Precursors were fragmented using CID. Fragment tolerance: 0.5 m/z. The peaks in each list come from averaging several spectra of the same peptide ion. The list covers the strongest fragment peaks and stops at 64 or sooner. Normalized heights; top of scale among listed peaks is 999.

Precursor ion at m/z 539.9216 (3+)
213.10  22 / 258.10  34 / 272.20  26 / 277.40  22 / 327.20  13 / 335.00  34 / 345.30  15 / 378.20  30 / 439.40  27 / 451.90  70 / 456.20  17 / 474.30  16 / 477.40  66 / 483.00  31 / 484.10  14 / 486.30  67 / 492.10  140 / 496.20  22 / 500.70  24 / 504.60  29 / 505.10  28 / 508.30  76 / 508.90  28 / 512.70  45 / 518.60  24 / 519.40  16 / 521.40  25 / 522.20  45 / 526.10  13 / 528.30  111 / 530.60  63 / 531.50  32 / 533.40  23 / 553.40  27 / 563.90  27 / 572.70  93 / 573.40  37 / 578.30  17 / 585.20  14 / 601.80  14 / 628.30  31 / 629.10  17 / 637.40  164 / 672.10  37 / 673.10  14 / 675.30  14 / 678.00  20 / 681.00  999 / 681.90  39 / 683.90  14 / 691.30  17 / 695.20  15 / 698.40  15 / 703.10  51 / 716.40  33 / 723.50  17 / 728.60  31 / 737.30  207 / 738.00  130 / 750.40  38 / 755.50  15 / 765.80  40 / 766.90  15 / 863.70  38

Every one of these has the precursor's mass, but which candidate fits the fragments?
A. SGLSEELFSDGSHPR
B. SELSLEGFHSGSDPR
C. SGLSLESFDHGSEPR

(A)

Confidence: near certain
Fragment assignments: {"272.20": "y2", "496.20": "y4", "553.40": "y5", "378.20": "y7++", "451.90": "y8++", "508.30": "y9++", "572.70": "y10++", "637.40": "y11++", "681.00": "y12++", "737.30": "y13++", "492.10": "y13+++", "258.10": "b3", "716.40": "b7"}